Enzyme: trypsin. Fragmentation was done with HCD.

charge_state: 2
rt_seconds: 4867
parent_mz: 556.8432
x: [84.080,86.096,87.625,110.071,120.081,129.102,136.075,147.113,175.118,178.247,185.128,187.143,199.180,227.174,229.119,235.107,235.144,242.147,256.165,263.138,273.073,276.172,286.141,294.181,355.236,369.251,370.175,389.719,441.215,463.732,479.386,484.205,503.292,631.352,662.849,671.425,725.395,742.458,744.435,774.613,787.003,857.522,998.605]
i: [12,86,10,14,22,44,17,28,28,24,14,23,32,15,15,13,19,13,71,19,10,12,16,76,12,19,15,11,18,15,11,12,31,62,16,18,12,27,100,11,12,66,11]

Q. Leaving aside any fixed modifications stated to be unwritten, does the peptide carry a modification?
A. No modifications to list.

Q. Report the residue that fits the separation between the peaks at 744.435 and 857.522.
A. The gap equals 113.087 and corresponds to leucine or isoleucine (L/I), which has a residue mass of 113.084.

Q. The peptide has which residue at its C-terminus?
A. R (arginine).

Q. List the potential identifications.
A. AAILLQTNIR
Estimated probability: 0.99

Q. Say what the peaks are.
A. 86.096 = imm(L/I), 175.118 = y1, 185.128 = int(AI), 199.180 = int(IL-CO), 227.174 = int(IL), 242.147 = int(LQ), 256.165 = b3, 355.236 = int(LLQ), 369.251 = b4, 503.292 = y4, 631.352 = y5, 744.435 = y6, 857.522 = y7

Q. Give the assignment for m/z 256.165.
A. Peak m/z 256.165 -> b3: the first 3 residues (AAI), charge 1+.